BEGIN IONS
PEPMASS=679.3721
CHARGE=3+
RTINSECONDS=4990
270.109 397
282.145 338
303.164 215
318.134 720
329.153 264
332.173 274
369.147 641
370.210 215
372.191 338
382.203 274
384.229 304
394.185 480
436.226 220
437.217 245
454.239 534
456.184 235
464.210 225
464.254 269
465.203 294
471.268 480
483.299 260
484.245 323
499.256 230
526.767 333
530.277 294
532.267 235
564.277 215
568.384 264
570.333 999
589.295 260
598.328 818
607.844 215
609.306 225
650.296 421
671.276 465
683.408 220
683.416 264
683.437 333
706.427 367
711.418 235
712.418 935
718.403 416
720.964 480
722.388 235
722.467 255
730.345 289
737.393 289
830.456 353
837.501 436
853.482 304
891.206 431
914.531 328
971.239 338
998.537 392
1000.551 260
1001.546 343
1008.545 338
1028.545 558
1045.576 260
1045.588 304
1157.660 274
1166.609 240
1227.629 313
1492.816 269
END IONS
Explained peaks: 303.164: y3; 1008.545: y9; 329.153: b3; 499.256: b5; 598.328: b6; 711.418: b7; 1028.545: b10; 369.147: b4-NH3; 570.333: a6; 683.416: a7; 1000.551: a10
Suggested sequence: DGRGLVLPGYKYLGPFNGL
Conf.: 90%
Chemical formula: C96H146N24O25
Matched intensity: 21%
Bond coverage: 6 of 18
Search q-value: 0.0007
Neutral mass: 2035.094 Da

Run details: Sample details: organism: adeno-associated virus (recombinant vector); material: purified recombinant AAV vector preparation. Peptides were produced with Asp-N as the protease. Run on timsTOF fleX MALDI-2.